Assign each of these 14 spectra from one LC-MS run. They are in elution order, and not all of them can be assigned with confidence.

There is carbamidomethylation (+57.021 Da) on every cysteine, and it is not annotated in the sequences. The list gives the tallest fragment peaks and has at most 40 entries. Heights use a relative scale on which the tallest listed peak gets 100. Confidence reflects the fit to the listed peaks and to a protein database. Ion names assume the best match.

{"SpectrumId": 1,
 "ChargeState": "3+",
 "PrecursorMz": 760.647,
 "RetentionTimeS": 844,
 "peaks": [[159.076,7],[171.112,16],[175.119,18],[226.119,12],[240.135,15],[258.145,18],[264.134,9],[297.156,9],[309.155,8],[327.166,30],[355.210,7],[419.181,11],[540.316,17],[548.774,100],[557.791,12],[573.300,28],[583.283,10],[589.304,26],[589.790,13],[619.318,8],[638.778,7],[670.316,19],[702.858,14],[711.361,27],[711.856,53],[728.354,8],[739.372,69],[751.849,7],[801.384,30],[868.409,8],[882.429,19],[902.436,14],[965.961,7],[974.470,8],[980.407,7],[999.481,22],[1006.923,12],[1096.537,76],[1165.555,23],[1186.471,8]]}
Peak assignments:
739.372: y7-H3PO4
573.300: y5
258.145: b3
175.119: y1
171.112: b2
240.135: b3-H2O
419.181: y7^2+
868.409: y8-H3PO4
1186.471: b11
Best candidate: VASAESCHSEQQEPS(+79.97)PTAER (90%)
Mods: phosphorylation on S15
Protein: Alpha- and gamma-adaptin-binding protein p34 (Aagab, Q8R2R3)

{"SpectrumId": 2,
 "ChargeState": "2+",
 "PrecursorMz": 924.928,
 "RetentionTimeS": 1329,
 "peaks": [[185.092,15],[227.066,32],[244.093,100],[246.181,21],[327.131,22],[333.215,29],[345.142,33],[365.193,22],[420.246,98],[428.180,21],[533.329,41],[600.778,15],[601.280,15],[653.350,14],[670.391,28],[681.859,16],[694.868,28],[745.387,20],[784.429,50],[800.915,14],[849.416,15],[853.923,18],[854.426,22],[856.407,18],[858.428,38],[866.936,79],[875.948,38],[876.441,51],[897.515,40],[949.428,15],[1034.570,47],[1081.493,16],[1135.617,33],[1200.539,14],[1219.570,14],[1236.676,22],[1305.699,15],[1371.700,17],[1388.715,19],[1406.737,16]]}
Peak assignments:
244.093: b2
420.246: y4
784.429: y7
1034.570: y9
533.329: y5
897.515: y8
875.948: parent-H3PO4^2+
345.142: b3
1135.617: y10
227.066: b2-NH3
333.215: y3
670.391: y6
1236.676: y11
365.193: int. HIN
327.131: b3-H2O
428.180: b4-H2O
246.181: y2
1406.737: y13-H3PO4
1081.493: b10-H3PO4
1305.699: y12-H3PO4
653.350: y6-NH3
Best candidate: DQTTS(+79.97)TTHINHISSVK (95%)
Mods: phosphorylation on S5
Protein: Protein FAM171B (Fam171b, Q14CH0)

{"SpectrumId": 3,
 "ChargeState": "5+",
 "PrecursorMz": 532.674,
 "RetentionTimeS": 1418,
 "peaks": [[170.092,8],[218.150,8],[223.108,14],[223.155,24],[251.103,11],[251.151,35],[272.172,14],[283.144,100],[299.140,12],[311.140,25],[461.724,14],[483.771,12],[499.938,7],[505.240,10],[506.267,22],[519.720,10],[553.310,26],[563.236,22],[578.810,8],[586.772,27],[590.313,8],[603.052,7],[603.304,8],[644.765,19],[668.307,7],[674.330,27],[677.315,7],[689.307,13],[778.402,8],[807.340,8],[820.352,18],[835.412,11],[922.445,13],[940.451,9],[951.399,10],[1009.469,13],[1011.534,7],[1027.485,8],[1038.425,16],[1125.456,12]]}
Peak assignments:
251.151: b2
223.155: a2
506.267: y10^2+
603.304: b11-H2O^2+
590.313: y12^2+
1011.534: y10
668.307: b12-NH3^2+
Best candidate: HLPGS(+79.97)PSIRTPEKPAPGSATGKHEK (40%) / HLPGSPSIRT(+79.97)PEKPAPGSATGKHEK (15%) / HLPGSPS(+79.97)IRTPEKPAPGSATGKHEK (5%) / something else (40%)
Positional isomers that this scan does not fully resolve.

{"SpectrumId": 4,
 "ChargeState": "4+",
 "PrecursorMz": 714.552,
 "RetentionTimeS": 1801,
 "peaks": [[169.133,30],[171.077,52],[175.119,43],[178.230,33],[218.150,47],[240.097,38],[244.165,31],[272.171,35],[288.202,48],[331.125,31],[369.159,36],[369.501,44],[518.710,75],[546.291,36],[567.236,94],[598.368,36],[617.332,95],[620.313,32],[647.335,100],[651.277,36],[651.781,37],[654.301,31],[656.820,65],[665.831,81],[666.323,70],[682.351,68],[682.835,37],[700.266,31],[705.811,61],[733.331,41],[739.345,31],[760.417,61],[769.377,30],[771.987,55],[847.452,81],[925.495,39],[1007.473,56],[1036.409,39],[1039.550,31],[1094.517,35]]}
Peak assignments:
647.335: y6
567.236: b11-H3PO4^2+
847.452: y8
518.710: b10-H3PO4^2+
760.417: y7
1007.473: y9
218.150: y2
1036.409: b10-H3PO4
651.781: b13-H3PO4^2+ 13C
651.277: b13-H3PO4^2+
546.291: y5
1094.517: y10
331.125: int. TND
700.266: b13^2+
Best candidate: GM(+15.99)HM(+15.99)HQVGGS(+79.97)PPASSTSSCSLTNDVAK (90%)
Mods: oxidation on M2, oxidation on M4 and phosphorylation on S10
Protein: Regulatory-associated protein of mTOR (Rptor, Q8K4Q0)

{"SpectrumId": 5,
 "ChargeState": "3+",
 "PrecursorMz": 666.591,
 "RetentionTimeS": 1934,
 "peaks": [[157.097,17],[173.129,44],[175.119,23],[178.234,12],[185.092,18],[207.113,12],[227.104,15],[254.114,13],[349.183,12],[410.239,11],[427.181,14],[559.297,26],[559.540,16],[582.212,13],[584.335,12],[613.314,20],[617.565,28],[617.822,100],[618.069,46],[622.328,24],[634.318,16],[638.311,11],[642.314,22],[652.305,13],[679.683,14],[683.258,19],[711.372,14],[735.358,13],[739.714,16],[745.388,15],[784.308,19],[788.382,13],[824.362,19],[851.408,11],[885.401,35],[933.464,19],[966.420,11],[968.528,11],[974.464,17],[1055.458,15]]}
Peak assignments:
175.119: y1
784.308: y6
683.258: y5
185.092: b2
157.097: a2
1055.458: y9
254.114: b3-H3PO4
582.212: y4
Best candidate: SPS(+79.97)LSS(+79.97)HSGLTTTCCSR (15%) / SPSLS(+79.97)S(+79.97)HSGLTTTCCSR (15%) / SPS(+79.97)LS(+79.97)SHSGLTTTCCSR (15%) / SPSLS(+79.97)SHS(+79.97)GLTTTCCSR (10%) / something else (45%)
Positional isomers that this scan does not fully resolve.

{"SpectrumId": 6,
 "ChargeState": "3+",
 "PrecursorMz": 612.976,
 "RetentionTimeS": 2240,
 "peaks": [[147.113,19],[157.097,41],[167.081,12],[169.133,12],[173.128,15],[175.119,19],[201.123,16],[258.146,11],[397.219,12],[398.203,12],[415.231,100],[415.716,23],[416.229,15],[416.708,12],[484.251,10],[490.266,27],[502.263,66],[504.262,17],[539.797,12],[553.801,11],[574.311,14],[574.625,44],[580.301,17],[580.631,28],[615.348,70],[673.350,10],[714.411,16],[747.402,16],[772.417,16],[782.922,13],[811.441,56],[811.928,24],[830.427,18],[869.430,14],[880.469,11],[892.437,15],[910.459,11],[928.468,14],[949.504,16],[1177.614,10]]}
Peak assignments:
415.231: y4
615.348: y6
502.263: y5
157.097: b2
147.113: y1
772.417: b8
201.123: int. LS
714.411: y7
173.128: int. LS-CO
928.468: b10-H3PO4
869.430: y17^2+
398.203: b5-H2O
397.219: y4-H2O
484.251: y5-H2O
Best candidate: VGASTKLDSS(+79.97)PVLSPGNK (60%) / VGASTKLDS(+79.97)SPVLSPGNK (35%)
Positional isomers that this scan does not fully resolve.
Protein: Misshapen-like kinase 1 (Mink1, Q9JM52)

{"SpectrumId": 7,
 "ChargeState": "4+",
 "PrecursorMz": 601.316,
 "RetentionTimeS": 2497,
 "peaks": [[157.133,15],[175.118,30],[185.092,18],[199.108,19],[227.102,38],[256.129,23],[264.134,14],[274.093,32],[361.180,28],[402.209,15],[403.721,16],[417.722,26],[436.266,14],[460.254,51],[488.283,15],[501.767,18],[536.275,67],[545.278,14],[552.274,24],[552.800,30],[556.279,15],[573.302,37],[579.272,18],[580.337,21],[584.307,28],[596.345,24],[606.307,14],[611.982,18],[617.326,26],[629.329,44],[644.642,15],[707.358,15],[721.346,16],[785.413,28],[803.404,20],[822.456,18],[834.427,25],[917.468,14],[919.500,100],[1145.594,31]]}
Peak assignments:
919.500: y8
536.275: b9-H2O^2+
460.254: y8^2+
629.329: b11^2+
227.102: int. PE
573.302: y10^2+
1145.594: y10
361.180: b5^2+
417.722: b6^2+
256.129: int. PAS
580.337: b11-H3PO4^2+
199.108: int. PE-CO
185.092: int. SP
822.456: y7
501.767: b8^2+
721.346: b5
545.278: b9^2+
Best candidate: RRS(+79.97)LQLPASPAPEPSTRPAYK (90%)
Mods: phosphorylation on S3
Protein: Pleckstrin homology domain-containing family A member 6 (Plekha6, Q7TQG1)

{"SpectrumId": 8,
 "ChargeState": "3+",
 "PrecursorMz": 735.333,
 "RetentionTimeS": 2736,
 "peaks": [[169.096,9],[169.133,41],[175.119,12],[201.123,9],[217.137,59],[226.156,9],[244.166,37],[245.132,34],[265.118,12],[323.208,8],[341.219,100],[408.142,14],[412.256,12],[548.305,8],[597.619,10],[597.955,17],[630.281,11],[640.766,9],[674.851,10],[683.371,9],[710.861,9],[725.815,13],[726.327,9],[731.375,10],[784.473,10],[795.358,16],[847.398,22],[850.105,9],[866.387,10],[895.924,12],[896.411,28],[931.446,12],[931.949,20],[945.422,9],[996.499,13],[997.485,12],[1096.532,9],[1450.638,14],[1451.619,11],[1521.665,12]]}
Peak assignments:
341.219: y3
217.137: a2
244.166: y2
245.132: b2
847.398: y16-H3PO4^2+
931.949: y18-H3PO4^2+ 13C
996.499: y10
412.256: y4
931.446: y18-H3PO4^2+
895.924: y17-H3PO4^2+
630.281: y17^3+
226.156: y2-H2O
683.371: y7
726.327: int. PPERDM
169.096: int. AP
323.208: y3-H2O
Best candidate: IMAPPERDMS(+79.97)PSEGDVAPPK (90%)
Mods: phosphorylation on S10
Protein: Capping protein inhibiting regulator of actin like (Cracdl, E9Q3M9)

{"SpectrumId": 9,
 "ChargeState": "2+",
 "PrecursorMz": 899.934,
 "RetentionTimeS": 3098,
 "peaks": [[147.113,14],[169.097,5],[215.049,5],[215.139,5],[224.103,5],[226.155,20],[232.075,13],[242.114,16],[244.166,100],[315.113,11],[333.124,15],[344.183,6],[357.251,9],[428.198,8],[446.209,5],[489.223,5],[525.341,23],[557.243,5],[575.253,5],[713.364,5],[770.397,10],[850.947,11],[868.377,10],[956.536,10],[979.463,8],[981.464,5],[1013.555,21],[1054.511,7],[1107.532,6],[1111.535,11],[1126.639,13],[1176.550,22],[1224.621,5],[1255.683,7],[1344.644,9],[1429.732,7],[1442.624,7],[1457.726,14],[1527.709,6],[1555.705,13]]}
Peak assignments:
244.166: y2
525.341: y5
1176.550: b11-H3PO4
1013.555: y10-H3PO4
226.155: y2-H2O
333.124: b3
1457.726: b14-H3PO4
147.113: y1
1555.705: b14
1126.639: y11-H3PO4
232.075: b2
315.113: b3-H2O
1111.535: y10
850.947: parent-H3PO4^2+
956.536: y9-H3PO4
1344.644: b13-H3PO4
357.251: y3
428.198: b4-H2O
979.463: b9
1442.624: b13
1255.683: y12-H3PO4
1054.511: y9
1107.532: b10
1527.709: a14
344.183: int. TLE
575.253: b5
1224.621: y11
215.139: int. TL
557.243: b5-H2O
446.209: b4
169.097: int. PA
Best candidate: ACTLELGPHQS(+79.97)PALPK (99%)
Mods: phosphorylation on S11
Protein: FERM, ARHGEF and pleckstrin domain-containing protein 1 (Farp1, F8VPU2)

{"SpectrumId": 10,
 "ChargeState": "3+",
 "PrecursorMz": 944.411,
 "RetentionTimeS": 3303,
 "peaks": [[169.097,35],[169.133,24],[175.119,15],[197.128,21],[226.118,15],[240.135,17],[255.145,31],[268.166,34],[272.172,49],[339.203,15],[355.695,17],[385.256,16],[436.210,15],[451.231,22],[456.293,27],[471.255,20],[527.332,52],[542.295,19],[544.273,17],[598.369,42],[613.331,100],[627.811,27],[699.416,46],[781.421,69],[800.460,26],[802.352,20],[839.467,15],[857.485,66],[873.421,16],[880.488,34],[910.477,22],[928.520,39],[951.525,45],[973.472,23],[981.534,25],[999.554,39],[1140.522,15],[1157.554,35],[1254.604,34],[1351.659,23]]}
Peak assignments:
1157.554: y10
1254.604: y11
627.811: y11^2+
1351.659: y12
973.472: y8
802.352: b7-H3PO4
175.119: y1
1140.522: y10-NH3
Best candidate: S(+79.97)RECSLSPKSTS(+79.97)PPPSPEVWAESR (35%) / SRECSLS(+79.97)PKSTS(+79.97)PPPSPEVWAESR (25%) / SRECS(+79.97)LSPKSTS(+79.97)PPPSPEVWAESR (5%) / something else (35%)
Positional isomers that this scan does not fully resolve.

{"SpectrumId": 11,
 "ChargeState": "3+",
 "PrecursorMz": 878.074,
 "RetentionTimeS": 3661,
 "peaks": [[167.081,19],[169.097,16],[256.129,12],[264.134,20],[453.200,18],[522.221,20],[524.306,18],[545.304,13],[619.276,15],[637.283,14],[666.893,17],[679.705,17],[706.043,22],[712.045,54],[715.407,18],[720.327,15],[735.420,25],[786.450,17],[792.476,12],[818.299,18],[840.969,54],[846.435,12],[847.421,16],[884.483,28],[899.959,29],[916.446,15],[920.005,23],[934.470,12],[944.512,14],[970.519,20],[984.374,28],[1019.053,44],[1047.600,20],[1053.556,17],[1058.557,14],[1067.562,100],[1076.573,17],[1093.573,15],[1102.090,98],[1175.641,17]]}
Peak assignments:
522.221: b9^2+
715.407: y8
786.450: y9
1053.556: y24-H3PO4^2+
944.512: y11
545.304: y6
Best candidate: NFS(+79.97)VGRQSSAPAS(+79.97)PAASAAGLAGQAAK (30%) / NFSVGRQSS(+79.97)APAS(+79.97)PAASAAGLAGQAAK (10%) / NFS(+79.97)VGRQSS(+79.97)APASPAASAAGLAGQAAK (10%) / something else (50%)
Positional isomers that this scan does not fully resolve.

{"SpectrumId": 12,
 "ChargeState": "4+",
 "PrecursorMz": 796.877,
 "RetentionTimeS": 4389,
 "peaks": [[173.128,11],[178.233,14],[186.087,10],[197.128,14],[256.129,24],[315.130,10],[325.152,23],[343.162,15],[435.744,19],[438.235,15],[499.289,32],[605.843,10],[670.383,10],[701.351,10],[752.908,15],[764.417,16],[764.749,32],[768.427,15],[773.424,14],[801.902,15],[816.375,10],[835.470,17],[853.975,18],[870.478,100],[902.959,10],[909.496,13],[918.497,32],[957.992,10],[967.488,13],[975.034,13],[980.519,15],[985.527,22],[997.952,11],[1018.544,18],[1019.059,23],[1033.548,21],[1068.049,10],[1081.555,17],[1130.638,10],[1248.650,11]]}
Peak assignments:
870.478: y8
1033.548: y9
435.744: y8^2+
773.424: y7
173.128: a2
Best candidate: ISDLGNKTS(+79.97)PMSHSFANFHYPGVQNLSR (30%) / IS(+79.97)DLGNKTSPMSHSFANFHYPGVQNLSR (10%) / ISDLGNKTSPMSHS(+79.97)FANFHYPGVQNLSR (5%) / ISDLGNKTSPMS(+79.97)HSFANFHYPGVQNLSR (5%) / something else (50%)
Positional isomers that this scan does not fully resolve.

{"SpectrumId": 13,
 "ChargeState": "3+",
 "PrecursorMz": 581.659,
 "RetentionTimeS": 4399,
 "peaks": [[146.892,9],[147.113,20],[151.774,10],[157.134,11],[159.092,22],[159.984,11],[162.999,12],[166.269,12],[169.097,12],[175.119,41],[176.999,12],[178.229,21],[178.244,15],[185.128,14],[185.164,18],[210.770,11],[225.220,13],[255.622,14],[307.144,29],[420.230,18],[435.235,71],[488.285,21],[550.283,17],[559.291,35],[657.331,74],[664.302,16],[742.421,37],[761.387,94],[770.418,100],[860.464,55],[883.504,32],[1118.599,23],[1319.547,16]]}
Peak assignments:
770.418: b7
761.387: y7
657.331: b6
860.464: y8
742.421: a7
883.504: b8
307.144: y2
147.113: y1
420.230: y3
Best candidate: DLRSANILVGNGLICK (90%)
Mods: only the fixed ones
Protein: Tyrosine-protein kinase Fyn (Fyn, P39688)

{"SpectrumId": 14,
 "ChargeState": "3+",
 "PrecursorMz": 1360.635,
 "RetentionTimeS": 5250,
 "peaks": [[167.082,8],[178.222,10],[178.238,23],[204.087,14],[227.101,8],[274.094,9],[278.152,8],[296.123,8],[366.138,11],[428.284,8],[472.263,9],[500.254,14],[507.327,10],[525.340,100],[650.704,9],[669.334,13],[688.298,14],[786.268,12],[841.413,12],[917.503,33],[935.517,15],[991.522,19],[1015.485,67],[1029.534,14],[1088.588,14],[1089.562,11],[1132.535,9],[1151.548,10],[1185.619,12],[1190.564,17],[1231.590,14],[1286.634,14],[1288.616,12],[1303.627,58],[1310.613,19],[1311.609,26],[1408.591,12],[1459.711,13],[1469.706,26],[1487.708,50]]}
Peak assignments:
525.340: y5
1015.485: y9
1303.627: b12
1487.708: b14
917.503: y9-H3PO4
1311.609: y12-H3PO4 13C
1469.706: b14-H2O
1310.613: y12-H3PO4
500.254: int. PMSAL
1459.711: a14
1408.591: y12
841.413: b16^2+
1151.548: b22^2+
428.284: y4
227.101: int. EP
Best candidate: IPQEPRPSPEGDPSPPPPPTPMSALVPDT(+79.97)PPDT(+79.97)PPALK (55%) / something else (45%)

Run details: Sample from Mus musculus. Conditions of this sample: strain: C57; material: sensorimotor cortex homogenate; treatment: monomeric alpha-synuclein (control); time: 3 months post-injection; extract: phosphopeptide enrichment (PolyMAC). The protease used was trypsin. Mass spectrometer: Orbitrap Fusion Lumos. Fragmentation method: HCD.